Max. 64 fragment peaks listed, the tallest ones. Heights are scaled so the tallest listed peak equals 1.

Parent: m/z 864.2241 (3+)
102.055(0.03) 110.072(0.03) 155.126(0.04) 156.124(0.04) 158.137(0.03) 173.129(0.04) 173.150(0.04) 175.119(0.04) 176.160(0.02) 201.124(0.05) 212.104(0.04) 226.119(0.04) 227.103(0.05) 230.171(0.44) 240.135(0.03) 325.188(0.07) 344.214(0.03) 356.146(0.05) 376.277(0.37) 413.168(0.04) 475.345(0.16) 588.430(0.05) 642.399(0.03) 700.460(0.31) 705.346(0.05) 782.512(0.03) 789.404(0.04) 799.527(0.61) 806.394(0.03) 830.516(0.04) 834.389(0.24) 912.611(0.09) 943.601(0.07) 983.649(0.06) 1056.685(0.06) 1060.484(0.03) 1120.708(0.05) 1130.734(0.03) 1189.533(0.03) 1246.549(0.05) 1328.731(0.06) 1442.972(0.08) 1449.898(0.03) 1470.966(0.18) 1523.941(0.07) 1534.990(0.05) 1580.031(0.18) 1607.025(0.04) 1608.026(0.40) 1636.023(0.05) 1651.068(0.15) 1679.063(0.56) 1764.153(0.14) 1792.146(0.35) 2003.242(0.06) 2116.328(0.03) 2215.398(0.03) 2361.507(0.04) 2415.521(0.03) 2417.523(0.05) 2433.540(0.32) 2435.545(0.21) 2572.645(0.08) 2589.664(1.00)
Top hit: (+229.16)-NK(+229.16)ELIGK(+229.16)HAIPNLVK(+229.16) [very high, 99%]
Mods: a TMT 6/10/11-plex tag on the N-terminus, a TMT 6/10/11-plex tag on K2, a TMT 6/10/11-plex tag on K7 and a TMT 6/10/11-plex tag on K15; Monoisotopic mass: 2589.6506 Da; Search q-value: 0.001; Source protein: Catenin delta-1 (CTNND1, O60716); Residues: 743-757
Peak identities:
immonium E: 102.055
immonium H: 110.072
internal PN: 212.104
tag ion: 230.171
internal IPN: 325.188
b1: 344.214
y1: 376.277
y2: 475.345
y3: 588.430
y5: 799.527
b3: 830.516
y6: 912.611
b4: 943.601
y7: 983.649
b5: 1056.685
y8: 1120.708
a7: 1442.972
b7: 1470.966
y10: 1534.990
a8: 1580.031
b8: 1608.026
a9: 1651.068
b9: 1679.063
a10: 1764.153
b10: 1792.146
b12: 2003.242
b13: 2116.328
b14: 2215.398

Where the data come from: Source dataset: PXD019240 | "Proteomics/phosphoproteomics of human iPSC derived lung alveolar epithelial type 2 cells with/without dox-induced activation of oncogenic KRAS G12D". The sample was obtained from Homo sapiens. Conditions of this sample: strain: iPSC line with NKX2-1 GFP and SFTPC tdTomato reporters; material: iPSC-derived alveolar epithelial type 2 cells; genotype: doxycycline-inducible KRAS G12D in AAVS1; extract: whole proteome; tmt mix: doxycycline vs vehicle. The protease used was trypsin. MS used: Q Exactive HF-X. Fragment m/z values are singly charged equivalents where a charge could be assigned, and as recorded otherwise.